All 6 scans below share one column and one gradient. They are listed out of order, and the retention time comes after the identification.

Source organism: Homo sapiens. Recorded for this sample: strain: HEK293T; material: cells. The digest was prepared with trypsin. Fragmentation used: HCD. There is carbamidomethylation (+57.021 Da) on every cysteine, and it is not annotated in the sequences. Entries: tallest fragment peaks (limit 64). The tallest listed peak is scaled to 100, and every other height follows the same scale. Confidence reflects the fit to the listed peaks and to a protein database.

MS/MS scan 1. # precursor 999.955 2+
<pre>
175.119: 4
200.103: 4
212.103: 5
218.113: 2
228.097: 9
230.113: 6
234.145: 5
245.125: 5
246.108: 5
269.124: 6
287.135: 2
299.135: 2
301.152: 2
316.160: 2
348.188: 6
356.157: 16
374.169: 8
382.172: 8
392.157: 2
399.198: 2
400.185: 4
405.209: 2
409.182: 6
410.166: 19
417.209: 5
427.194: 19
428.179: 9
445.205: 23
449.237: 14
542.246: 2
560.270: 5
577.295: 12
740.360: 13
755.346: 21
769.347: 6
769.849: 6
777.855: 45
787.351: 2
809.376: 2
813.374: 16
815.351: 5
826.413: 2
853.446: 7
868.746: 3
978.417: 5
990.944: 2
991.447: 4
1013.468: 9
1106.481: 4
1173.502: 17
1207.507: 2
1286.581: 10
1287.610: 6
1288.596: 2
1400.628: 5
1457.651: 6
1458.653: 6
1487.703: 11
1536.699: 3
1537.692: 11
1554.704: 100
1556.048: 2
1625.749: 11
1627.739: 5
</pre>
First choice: SGTQAPGNLCCLYQTNSK
Confidence: 99%
Labelled peaks:
200.103	internal QA
212.103	internal TQ-H2O
218.113	a(3)
228.097	b(3)-H2O
230.113	internal TQ
234.145	y(2)
246.108	b(3)
269.124	internal PGN
287.135	internal GTQ
301.152	internal TQA
348.188	y(3)
356.157	b(4)-H2O
374.169	b(4)
417.209	a(5)
427.194	b(5)-H2O
428.179	b(5)-NH3
445.205	b(5)
449.237	y(4)
560.270	y(5)-NH3
577.295	y(5)
740.360	y(6)
769.347	y(13)-NH3++
769.849	y(13)-NH3++ 13C
777.855	y(13)++
809.376	b(9)-NH3
813.374	y(14)++
826.413	b(9)
853.446	y(7)
990.944	precursor-H2O++
991.447	precursor-NH3++
1013.468	y(8)
1173.502	y(9)
1286.581	y(10)
1400.628	y(11)
1457.651	y(12)
1458.653	y(12) 13C
1536.699	y(13)-H2O
1537.692	y(13)-NH3
1554.704	y(13)
1625.749	y(14)
RT (min): 77.0

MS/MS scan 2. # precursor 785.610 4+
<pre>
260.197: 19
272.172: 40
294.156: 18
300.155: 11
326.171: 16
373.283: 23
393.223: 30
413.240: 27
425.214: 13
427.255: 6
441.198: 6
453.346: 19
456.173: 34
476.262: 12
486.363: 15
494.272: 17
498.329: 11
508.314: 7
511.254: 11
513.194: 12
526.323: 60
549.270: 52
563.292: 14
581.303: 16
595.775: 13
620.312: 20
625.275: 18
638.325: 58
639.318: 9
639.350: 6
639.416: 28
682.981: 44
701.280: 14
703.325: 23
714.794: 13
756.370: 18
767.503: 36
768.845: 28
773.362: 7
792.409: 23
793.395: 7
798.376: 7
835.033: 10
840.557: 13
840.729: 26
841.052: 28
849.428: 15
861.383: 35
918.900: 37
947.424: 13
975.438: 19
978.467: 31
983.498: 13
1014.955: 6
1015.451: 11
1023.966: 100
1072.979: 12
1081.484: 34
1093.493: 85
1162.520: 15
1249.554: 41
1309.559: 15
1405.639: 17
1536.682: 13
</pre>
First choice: HGVVTSGPGGEDPLDGQMGVSTNSSSHPMSSK
Confidence: 99%
Labelled peaks:
294.156	b(3)
326.171	internal DPL
393.223	b(4)
425.214	b(10)++
441.198	internal DPLD
456.173	internal PGGED
476.262	b(5)-H2O
494.272	b(5)
511.254	internal PLDGQ
549.270	y(5)
563.292	b(6)-H2O
581.303	b(6)
595.775	b(13)++
620.312	b(7)-H2O
625.275	y(12)++
638.325	b(7)
682.981	y(20)+++
703.325	y(14)++
768.845	y(15)++
773.362	y(7)
792.409	b(9)
849.428	b(10)
861.383	y(17)++
918.900	y(18)++
947.424	y(9)
975.438	y(19)++
978.467	b(11)
1014.955	y(20)-H2O++
1015.451	y(20)-NH3++
1023.966	y(20)++
1072.979	y(21)-NH3++
1081.484	y(21)++
1093.493	b(12)
1162.520	y(11)
1249.554	y(12)
1405.639	y(14)
1536.682	y(15)
RT (min): 72.4

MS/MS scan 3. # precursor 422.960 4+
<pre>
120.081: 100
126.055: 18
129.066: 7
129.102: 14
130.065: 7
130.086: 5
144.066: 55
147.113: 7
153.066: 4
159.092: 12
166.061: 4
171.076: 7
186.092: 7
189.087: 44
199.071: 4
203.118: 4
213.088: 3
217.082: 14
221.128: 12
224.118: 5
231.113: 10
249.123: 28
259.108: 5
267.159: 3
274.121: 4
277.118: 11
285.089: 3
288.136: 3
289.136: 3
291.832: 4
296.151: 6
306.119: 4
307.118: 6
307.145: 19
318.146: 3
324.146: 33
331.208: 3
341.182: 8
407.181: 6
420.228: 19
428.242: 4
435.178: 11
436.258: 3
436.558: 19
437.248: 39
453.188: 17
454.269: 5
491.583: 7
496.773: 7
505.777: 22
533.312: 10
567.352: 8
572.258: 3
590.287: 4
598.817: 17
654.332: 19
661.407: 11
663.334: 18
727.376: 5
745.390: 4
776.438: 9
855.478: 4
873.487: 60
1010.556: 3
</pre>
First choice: DTFEWHPDKLLCK
Confidence: 99%
Labelled peaks:
120.081	imm(F)
129.102	y(1)-H2O
130.086	y(1)-NH3
147.113	y(1)
159.092	imm(W)
189.087	a(2)
199.071	b(2)-H2O
213.088	internal PD
217.082	b(2)
221.128	internal TF-CO
231.113	internal TF-H2O
249.123	internal TF
259.108	internal FE-H2O
267.159	y(4)++
274.121	internal LC
277.118	internal FE
291.832	y(7)+++
296.151	internal WH-CO
307.145	y(2)
324.146	internal WH
331.208	y(5)++
341.182	internal PDK
420.228	y(3)
428.242	y(7)-H2O++
435.178	internal EWH-H2O
437.248	y(7)++
453.188	internal EWH
454.269	internal PDKL
491.583	y(11)+++
496.773	y(8)-H2O++
505.777	y(8)++
533.312	y(4)
567.352	internal PDKLL
598.817	y(9)++
654.332	y(10)-H2O++
661.407	y(5)
663.334	y(10)++
727.376	internal PDKLLC
776.438	y(6)
855.478	y(7)-H2O
873.487	y(7)
1010.556	y(8)
RT (min): 98.5

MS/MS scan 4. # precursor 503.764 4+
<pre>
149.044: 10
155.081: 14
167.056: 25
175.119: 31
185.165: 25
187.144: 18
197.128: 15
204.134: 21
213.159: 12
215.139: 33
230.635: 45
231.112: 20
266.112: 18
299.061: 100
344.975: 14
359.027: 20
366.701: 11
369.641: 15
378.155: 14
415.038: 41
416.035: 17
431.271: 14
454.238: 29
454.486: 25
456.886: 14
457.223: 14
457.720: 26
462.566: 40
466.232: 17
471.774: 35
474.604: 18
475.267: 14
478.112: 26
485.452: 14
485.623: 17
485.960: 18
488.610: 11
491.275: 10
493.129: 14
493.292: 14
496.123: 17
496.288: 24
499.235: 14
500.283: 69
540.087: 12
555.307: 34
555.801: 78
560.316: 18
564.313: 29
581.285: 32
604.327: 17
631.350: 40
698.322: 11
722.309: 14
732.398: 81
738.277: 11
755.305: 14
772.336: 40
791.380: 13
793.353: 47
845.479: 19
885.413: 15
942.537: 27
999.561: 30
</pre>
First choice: NSDRNQGLQGPLTAEQKR
Confidence: 99%
Labelled peaks:
155.081	internal GP
175.119	y(1)
187.144	internal LT-CO
197.128	internal LT-H2O
215.139	internal LT
366.701	y(6)++
378.155	b(7)-NH3++
431.271	y(3)
471.774	y(8)++
491.275	y(9)-H2O++
500.283	y(9)++
555.307	y(10)-H2O++
555.801	y(10)-NH3++
560.316	y(4)
564.313	y(10)++
604.327	y(16)+++
631.350	y(5)
732.398	y(6)
755.305	b(7)-NH3
772.336	b(7)
791.380	b(15)++
845.479	y(7)
885.413	b(8)
942.537	y(8)
999.561	y(9)
RT (min): 37.3

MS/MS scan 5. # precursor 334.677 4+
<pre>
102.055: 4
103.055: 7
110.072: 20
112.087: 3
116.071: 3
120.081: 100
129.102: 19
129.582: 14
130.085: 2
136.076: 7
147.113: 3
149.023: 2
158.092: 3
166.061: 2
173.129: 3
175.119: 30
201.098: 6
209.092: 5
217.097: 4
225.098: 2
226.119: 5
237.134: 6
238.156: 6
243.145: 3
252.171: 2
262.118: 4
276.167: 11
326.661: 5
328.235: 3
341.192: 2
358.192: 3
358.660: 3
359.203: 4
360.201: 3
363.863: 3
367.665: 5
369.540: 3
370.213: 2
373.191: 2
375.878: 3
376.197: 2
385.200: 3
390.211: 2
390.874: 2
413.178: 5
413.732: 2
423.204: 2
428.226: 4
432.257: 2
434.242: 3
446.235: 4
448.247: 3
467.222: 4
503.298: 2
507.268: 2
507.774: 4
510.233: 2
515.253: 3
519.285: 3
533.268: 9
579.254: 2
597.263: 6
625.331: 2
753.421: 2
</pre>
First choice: FNKIVHSSM(+15.99)TR
Confidence: 99%
Labelled peaks:
110.072	imm(H)
112.087	imm(R-NH3)
120.081	imm(F)
129.582	y(2)-H2O++
158.092	y(1)-NH3
175.119	y(1)
225.098	internal HS
237.134	internal VH
243.145	b(4)-H2O++
262.118	b(2)
276.167	y(2)
358.660	y(6)-H2O++
359.203	y(3)-CH4SO
367.665	y(6)++
370.213	b(6)++
373.191	b(3)-NH3
390.211	b(3)
413.732	b(7)++
423.204	y(3)
446.235	y(4)-CH4SO
448.247	b(8)-H2O++
503.298	b(4)
510.233	y(4)
533.268	y(5)-CH4SO
579.254	y(5)-H2O
597.263	y(5)
RT (min): 17.5

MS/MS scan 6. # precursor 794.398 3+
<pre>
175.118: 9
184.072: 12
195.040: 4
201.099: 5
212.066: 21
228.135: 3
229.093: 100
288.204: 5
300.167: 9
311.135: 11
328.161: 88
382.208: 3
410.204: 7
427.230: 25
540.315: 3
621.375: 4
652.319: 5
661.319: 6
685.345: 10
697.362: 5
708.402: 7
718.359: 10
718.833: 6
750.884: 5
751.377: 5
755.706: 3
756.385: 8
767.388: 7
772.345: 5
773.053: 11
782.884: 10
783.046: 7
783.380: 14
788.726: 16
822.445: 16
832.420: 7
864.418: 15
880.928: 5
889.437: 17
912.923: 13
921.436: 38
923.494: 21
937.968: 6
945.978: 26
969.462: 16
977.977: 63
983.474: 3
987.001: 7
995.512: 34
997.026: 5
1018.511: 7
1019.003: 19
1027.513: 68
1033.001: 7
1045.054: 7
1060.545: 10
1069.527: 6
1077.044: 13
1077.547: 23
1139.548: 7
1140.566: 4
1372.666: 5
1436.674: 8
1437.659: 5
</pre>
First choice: NNVVINYKDM(+15.99)NHTNSYGIIR
Confidence: 99%
Labelled peaks:
175.118	y(1)
201.099	a(2)
212.066	b(2)-NH3
228.135	internal IN
229.093	b(2)
288.204	y(2)
300.167	a(3)
311.135	b(3)-NH3
328.161	b(3)
410.204	b(4)-NH3
427.230	b(4)
540.315	b(5)
621.375	y(5)
661.319	b(11)++
685.345	y(17)+++
708.402	y(6)
718.833	y(12)++
750.884	y(13)-CH4SO++
756.385	y(19)+++
782.884	y(13)++
783.380	y(13)++ 13C
788.726	precursor-NH3+++
822.445	y(7)
832.420	y(14)-CH4SO++
864.418	y(14)++
889.437	y(15)-CH4SO++
912.923	y(15)-NH3++
921.436	y(15)++
923.494	y(8)
945.978	y(16)-CH4SO++
969.462	y(16)-NH3++
977.977	y(16)++
995.512	y(17)-CH4SO++
1018.511	y(17)-H2O++
1019.003	y(17)-NH3++
1027.513	y(17)++
1060.545	b(9)
1077.044	y(18)++
1077.547	y(18)++ 13C
1372.666	y(12)-CH4SO
1436.674	y(12)
RT (min): 72.0